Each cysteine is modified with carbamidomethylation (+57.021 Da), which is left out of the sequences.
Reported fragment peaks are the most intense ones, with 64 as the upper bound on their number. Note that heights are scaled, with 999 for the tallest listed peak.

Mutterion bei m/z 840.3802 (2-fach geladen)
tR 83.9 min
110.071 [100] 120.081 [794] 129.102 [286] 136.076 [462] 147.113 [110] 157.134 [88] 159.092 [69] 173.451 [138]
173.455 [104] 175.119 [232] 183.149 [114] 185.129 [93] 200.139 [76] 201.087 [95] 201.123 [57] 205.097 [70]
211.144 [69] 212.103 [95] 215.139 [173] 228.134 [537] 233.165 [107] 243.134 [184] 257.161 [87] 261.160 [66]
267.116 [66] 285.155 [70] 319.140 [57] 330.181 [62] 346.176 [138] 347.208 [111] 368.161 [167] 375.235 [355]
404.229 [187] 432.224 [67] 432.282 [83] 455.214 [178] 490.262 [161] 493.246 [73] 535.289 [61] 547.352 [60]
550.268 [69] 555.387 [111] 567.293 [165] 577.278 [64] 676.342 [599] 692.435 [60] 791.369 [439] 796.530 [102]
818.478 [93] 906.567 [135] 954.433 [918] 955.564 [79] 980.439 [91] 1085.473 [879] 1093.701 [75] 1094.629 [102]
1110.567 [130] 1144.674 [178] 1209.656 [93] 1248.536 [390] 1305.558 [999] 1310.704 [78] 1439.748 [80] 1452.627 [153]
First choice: GGLFGYMYDWDSLR (confidence 99%)
Formula: C78H106N18O22S; Mass error: +0.5 ppm; Bond coverage: 10 of 13; Protein: Ribonucleoside-diphosphate reductase (nrdA, A0AA86AKR6); Protein's organism: Sulfurospirillum multivorans; Observed mass: 1678.746 Da
Peak assignments: y10 = 1305.558, y7 = 954.433, y8 = 1085.473, imm. F = 120.081, y5 = 676.342, b3 = 228.134, imm. Y = 136.076, y6 = 791.369, y9 = 1248.536, y3 = 375.235, y1 = 175.119, a5 = 404.229, internal-FGY = 368.161, y4 = 490.262, y11 = 1452.627, internal-LF-CO = 233.165, a3 = 200.139, internal-FG = 205.097, imm. W = 159.092, b5 = 432.224, internal-LF = 261.160, b6-H2O = 577.278, internal-SL = 201.123

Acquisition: The study's record names Sulfurospirillum multivorans and Sulfurospirillum cavolei NBRC 109482. Sample conditions: material: cells; extract: crude extract, short SDS gel cleanup. The protein sample was treated with trypsin for digestion. Note that the data were acquired on Orbitrap Fusion with HCD fragmentation.